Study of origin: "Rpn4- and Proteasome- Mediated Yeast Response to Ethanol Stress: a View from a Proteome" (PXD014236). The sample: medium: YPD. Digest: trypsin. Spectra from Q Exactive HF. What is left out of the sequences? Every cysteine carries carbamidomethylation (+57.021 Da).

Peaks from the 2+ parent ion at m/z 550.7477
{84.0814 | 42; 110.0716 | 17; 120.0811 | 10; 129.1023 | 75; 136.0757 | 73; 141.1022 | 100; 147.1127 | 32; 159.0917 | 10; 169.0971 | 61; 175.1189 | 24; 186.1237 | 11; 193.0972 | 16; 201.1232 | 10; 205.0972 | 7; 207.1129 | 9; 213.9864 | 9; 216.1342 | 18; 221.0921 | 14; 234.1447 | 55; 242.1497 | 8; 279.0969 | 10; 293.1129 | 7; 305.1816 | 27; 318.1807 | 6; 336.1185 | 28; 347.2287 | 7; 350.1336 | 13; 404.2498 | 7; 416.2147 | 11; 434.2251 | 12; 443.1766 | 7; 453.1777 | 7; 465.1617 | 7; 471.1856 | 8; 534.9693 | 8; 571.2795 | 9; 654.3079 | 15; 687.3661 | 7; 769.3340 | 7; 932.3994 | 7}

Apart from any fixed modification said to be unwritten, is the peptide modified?
No.

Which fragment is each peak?
| m/z | ion |
|---|---|
| 84.0814 | imm. K-NH3 |
| 129.1023 | y1-H2O+ |
| 136.0757 | imm. Y |
| 141.1022 | a2+ |
| 147.1127 | y1+ |
| 169.0971 | b2+ |
| 193.0972 | internal GY-CO |
| 216.1342 | y2-H2O+ |
| 221.0921 | internal GY |
| 234.1447 | y2+ |
| 279.0969 | internal YD |
| 293.1129 | internal YE |
| 305.1816 | y3+ |
| 336.1185 | internal YDG |
| 350.1336 | internal AYD |
| 416.2147 | y4-H2O+ |
| 434.2251 | y4+ |
| 465.1617 | internal DGYE |
| 654.3079 | y6+ |
| 769.3340 | y7+ |
| 932.3994 | y8+ |

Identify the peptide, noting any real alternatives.
PAYDGYEASK
Estimated confidence: confident, 99%

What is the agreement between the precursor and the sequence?
A theoretical m/z of 550.7484 puts the error at -1.2 ppm.

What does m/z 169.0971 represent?
The signal at m/z 169.0971 corresponds to b2+, namely the first 2 residues (PA), charge 1+.